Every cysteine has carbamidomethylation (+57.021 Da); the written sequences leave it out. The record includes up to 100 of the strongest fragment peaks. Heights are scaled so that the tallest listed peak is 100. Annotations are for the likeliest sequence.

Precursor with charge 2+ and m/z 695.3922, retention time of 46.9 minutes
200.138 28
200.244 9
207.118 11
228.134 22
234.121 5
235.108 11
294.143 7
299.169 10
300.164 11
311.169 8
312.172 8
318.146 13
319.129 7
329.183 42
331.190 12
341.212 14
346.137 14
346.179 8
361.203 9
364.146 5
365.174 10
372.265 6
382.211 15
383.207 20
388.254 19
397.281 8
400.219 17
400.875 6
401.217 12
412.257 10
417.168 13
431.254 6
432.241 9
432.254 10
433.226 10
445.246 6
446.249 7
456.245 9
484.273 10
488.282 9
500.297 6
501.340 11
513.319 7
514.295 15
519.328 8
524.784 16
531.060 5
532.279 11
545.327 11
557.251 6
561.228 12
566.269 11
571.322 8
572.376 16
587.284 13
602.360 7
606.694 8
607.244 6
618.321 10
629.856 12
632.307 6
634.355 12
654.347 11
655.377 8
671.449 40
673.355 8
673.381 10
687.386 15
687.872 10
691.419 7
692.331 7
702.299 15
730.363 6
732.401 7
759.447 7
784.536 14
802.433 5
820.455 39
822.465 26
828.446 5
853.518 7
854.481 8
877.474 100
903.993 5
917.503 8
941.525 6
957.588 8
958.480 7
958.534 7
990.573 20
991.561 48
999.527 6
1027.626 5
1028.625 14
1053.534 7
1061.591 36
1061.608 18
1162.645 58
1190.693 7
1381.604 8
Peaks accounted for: y3 = 361.203, y4 = 432.241, y5 = 545.327, y6 = 673.381, y7 = 820.455, y8 = 877.474, y10 = 1061.591, y11 = 1162.645, b2 = 228.134, b3 = 329.183, b4 = 400.219, b9 = 958.534, y6-H2O = 655.377, y7-H2O = 802.433, y12-NH3++ = 629.856, b3-H2O = 311.169, b4-H2O = 382.211, a2 = 200.138
Peptide call: NITALGFQLADVK
ID confidence: high, 99%
Close rivals: nothing close
Modifications: none
Calculated mass: 1388.7664 Da
Precursor error: +2.5 ppm
Matched intensity: 33%
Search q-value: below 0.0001
Protein: Beta-lactamase, type II (CCNA_02223, A0A0H3C8I8)
Species: Caulobacter vibrioides
Measured neutral mass: 1388.770 Da

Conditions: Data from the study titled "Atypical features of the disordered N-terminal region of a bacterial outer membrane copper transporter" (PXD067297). Sample species: Caulobacter vibrioides NA1000. Conditions of this sample: strain: NA1000; medium: PYE. Proteins were cut into peptides with trypsin. Analysis was carried out on timsTOF Pro.